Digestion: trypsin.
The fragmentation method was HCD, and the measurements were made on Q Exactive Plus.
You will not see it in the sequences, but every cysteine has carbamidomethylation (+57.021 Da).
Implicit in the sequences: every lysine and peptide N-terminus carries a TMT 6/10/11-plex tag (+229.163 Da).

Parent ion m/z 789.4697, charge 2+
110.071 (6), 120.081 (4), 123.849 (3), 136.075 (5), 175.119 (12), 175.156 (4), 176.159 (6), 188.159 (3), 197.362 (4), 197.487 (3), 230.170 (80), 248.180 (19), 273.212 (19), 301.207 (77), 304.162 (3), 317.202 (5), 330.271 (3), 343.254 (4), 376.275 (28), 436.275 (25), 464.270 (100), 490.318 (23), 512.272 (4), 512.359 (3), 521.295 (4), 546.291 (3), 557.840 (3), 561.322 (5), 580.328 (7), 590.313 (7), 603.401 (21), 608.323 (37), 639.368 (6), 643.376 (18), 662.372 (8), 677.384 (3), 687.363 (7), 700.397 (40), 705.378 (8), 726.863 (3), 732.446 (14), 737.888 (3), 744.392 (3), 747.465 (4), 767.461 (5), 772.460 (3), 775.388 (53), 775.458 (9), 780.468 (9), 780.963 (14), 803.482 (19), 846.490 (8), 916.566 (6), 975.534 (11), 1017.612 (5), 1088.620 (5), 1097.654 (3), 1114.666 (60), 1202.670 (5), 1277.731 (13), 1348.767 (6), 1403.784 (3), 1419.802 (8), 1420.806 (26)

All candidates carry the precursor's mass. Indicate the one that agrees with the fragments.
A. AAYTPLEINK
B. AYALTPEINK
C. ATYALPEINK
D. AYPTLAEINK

Chosen: D (AYPTLAEINK). For the b and y ions, the match counts are 11 for A, 14 for B, 11 for C and 20 for D.

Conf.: confident
Annotation: 464.270: b2 | 230.170: cleaved tag | 301.207: b1 | 1114.666: y8 | 376.275: y1 | 436.275: a2 | 490.318: y2 | 603.401: y3 | 273.212: a1 | 803.482: y5 | 780.963: p-NH3++ | 732.446: y4 | 1277.731: y9 | 975.534: b7 | 780.468: p-H2O++ | 775.458: b5 | 662.372: b4 | 846.490: b6 | 916.566: y6 | 639.368: y9++ | 1088.620: b8 | 1017.612: y7 | 136.075: imm(Y) | 1202.670: b9 | 561.322: b3 | 747.465: a5 | 512.272: PTLAE internal | 557.840: y8++